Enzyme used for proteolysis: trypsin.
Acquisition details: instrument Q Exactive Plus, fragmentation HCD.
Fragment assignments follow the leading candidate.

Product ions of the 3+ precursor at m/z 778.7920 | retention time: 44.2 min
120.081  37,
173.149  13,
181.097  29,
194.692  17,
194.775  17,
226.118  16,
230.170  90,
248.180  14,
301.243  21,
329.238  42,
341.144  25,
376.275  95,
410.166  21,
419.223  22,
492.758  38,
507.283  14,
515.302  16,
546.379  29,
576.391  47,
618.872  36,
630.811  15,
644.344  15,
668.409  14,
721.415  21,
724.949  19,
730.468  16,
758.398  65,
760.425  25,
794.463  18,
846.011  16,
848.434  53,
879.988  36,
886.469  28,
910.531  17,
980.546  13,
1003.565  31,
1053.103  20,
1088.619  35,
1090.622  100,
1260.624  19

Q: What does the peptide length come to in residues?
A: Length: 15 residues.

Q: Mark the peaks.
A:
376.275: y1+
576.391: y3+
618.872: y7++
668.409: y8++
724.949: y9++
846.011: y11++
910.531: y12++
1003.565: y14++
329.238: b1+
515.302: b3+
644.344: b4+
886.469: b6+
879.988: b12++
301.243: a1+
230.170: tag ion

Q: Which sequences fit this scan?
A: [TMT6plex]-VGEEIEIVGMK[TMT6plex]DTVK[TMT6plex]
Est. probability: 99%

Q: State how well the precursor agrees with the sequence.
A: The calculated m/z is 778.7901, so the error is +2.4 ppm.

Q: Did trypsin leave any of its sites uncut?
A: 1 (after K11).

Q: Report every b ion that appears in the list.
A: b1, b3, b4, b6 and b12.

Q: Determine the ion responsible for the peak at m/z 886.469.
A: The peak at m/z 886.469 is b6+: the first 6 residues (VGEEIE), charge 1+.